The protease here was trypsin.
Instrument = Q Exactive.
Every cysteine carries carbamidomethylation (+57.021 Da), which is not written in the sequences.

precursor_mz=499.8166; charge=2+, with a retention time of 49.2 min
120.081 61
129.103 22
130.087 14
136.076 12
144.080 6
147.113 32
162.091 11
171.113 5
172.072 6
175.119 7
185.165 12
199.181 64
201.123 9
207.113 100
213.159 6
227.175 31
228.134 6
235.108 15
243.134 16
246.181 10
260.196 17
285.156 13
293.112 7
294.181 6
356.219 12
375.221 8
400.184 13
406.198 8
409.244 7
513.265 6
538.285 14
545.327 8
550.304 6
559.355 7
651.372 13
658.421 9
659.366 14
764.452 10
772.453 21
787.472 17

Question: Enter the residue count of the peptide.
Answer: Peptide length = 9 residues.

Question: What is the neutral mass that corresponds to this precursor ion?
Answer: Using (m/z − 1.00728) × 2, the mass is 997.619 Da.

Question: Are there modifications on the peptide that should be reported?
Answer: No reportable modification.

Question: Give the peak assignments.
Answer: 147.11 -> y1, 260.20 -> y2, 375.22 -> y3, 545.33 -> y5, 659.37 -> y6, 772.45 -> y7, 227.18 -> b2, 129.10 -> y1-H2O, 130.09 -> y1-NH3, 199.18 -> a2, 285.16 -> int(ING), 400.18 -> int(NGID)

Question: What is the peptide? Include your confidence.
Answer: {"ILINGIDIK": "99%"}
Probable co-eluting peptide: SFLIEYVK, 2+, precursor 499.78. Ions: 235.11 -> b2, 246.18 -> y2, 409.24 -> y3, 538.29 -> y4, 651.37 -> y5, 764.45 -> y6